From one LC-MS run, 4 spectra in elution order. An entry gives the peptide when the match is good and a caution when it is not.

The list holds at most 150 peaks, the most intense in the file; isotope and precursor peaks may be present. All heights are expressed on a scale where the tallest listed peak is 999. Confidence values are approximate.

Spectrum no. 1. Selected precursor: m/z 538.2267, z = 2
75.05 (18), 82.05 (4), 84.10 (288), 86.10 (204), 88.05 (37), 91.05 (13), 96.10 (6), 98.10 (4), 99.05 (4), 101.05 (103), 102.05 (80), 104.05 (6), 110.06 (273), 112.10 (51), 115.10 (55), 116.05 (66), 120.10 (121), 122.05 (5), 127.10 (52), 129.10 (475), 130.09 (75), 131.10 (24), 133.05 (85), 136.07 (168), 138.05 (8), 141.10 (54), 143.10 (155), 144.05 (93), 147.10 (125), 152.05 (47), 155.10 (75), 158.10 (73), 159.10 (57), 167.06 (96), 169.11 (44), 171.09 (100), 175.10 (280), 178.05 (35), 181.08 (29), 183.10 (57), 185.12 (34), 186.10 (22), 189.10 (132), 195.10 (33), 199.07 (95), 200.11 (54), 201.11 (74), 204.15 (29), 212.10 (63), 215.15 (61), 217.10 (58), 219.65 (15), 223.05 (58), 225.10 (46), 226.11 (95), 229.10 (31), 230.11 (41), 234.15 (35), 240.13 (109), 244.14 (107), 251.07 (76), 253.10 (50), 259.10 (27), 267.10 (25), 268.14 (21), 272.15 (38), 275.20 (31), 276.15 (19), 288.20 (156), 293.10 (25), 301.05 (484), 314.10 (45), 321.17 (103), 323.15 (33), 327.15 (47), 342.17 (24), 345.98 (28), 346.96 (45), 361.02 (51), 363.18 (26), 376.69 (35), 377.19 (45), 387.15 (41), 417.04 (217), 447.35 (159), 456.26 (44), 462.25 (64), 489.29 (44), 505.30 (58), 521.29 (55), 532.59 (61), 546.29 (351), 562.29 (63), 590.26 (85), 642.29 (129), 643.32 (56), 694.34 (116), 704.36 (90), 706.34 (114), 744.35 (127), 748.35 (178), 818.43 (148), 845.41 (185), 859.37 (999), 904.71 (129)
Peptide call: unknown

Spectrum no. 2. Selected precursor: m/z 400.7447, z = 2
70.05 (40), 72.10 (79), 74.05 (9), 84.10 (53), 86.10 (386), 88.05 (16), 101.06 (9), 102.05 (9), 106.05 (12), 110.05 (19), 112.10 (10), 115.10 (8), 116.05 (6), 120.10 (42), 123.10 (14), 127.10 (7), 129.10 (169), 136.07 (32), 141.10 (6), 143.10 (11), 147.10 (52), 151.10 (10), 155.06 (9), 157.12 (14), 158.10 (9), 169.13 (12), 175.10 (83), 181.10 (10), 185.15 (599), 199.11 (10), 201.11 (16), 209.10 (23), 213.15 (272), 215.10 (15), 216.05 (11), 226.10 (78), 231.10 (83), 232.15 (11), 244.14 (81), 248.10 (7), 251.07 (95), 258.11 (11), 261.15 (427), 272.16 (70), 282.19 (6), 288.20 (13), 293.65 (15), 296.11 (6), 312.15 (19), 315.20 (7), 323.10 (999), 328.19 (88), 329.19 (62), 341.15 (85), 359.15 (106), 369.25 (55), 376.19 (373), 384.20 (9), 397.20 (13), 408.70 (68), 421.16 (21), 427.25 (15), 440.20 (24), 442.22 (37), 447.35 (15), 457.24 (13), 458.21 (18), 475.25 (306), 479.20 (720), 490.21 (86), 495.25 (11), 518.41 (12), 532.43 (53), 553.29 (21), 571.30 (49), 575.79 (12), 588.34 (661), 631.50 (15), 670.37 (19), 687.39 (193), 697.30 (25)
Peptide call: IVLVDNK, 0.80
What each peak is: 359.15 [y3-17]; 376.19 [y3]; 457.24 [y4-18]; 475.25 [y4]; 571.30 [y5-17]; 588.34 [y5]; 670.37 [y6-17]; 687.39 [y6]

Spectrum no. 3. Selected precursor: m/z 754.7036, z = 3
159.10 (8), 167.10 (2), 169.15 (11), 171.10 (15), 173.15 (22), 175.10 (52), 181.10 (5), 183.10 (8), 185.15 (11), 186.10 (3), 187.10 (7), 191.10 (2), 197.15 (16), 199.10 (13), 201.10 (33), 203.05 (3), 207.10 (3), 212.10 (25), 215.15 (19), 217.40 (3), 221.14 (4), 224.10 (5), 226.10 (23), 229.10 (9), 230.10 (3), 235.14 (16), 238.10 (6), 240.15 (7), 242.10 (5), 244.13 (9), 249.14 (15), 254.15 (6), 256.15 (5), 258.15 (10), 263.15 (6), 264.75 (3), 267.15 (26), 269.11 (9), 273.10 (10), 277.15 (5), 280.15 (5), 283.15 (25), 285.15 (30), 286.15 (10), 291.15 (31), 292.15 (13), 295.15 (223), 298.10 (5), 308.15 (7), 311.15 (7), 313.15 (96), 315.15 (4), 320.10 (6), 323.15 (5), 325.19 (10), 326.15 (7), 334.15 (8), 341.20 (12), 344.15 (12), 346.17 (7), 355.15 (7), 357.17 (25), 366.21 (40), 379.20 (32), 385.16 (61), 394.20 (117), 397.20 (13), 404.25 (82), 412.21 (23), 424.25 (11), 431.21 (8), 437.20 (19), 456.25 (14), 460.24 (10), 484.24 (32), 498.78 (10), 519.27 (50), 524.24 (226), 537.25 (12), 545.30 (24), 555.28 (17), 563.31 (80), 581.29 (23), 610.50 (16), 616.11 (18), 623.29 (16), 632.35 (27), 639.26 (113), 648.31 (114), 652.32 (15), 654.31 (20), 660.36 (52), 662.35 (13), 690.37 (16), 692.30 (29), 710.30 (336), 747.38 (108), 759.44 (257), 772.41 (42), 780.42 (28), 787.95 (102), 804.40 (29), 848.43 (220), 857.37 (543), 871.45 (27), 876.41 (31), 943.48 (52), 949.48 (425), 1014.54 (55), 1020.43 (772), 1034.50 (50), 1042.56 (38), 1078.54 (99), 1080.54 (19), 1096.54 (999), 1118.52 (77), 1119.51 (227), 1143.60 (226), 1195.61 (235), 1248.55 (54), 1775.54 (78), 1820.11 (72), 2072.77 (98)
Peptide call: VTYKAPVPTGEVYFADSFDR, 0.90
What each peak is: 346.17 [b3-18]; 437.20 [y3]; 498.78 [b10-18^2]; 524.24 [y4]; 545.30 [b5-18]; 563.31 [b5]; 581.29 [int(PVPTGE)]; 639.26 [y5]; 660.36 [b6]; 692.30 [y6-18]; 710.30 [y6]; 759.44 [b7]; 857.37 [y7]; 1014.54 [b10]; 1020.43 [y8]; 1119.51 [y9]; 1143.60 [b11]; 1248.55 [y10]

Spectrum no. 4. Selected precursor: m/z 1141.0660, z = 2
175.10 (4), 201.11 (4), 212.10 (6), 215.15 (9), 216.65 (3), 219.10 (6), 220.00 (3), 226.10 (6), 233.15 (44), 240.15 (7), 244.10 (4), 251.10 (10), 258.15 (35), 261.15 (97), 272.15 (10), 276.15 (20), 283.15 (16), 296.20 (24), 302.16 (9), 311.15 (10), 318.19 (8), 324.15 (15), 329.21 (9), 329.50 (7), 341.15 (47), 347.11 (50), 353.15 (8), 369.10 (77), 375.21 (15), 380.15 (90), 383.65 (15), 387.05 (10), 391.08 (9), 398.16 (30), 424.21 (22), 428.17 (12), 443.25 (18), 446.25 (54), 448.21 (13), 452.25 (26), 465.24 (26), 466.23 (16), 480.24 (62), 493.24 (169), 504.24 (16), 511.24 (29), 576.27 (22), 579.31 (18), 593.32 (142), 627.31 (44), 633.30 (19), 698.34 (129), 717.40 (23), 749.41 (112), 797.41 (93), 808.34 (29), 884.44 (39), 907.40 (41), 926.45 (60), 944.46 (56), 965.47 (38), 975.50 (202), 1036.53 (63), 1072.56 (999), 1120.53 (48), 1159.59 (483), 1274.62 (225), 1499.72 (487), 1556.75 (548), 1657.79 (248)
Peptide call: IFYSITGPGADSPPEGVFAVEK, 0.99
What each peak is: 212.10 [int(GPG)]; 251.10 [int(YS)]; 276.15 [y2]; 324.15 [int(PPE)]; 480.24 [int(PPEGV)]; 493.24 [b4-18]; 511.24 [b4]; 593.32 [y5]; 627.31 [int(PPEGVF)]; 749.41 [y7]; 975.50 [y9]; 1072.56 [y10]; 1159.59 [y11]; 1274.62 [y12]; 1499.72 [y15]; 1556.75 [y16]; 1657.79 [y17]

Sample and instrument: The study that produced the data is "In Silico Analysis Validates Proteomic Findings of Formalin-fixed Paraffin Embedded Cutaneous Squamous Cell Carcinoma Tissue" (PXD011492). The biological material was derived from Homo sapiens. Laser-capture microdissected FFPE tissue was extracted in RapiGest/TEAB with heat, reduced with TCEP, alkylated with iodoacetamide, digested with trypsin and desalted on Oasis HLB. Label-free LC-MS/MS was run on an LTQ Orbitrap. Sample conditions: material: skin tissue, formalin-fixed paraffin-embedded, laser-capture microdissected; clinical group: cutaneous squamous cell carcinoma tumor. Proteins were subjected to digestion with trypsin. Data were collected on LTQ Orbitrap.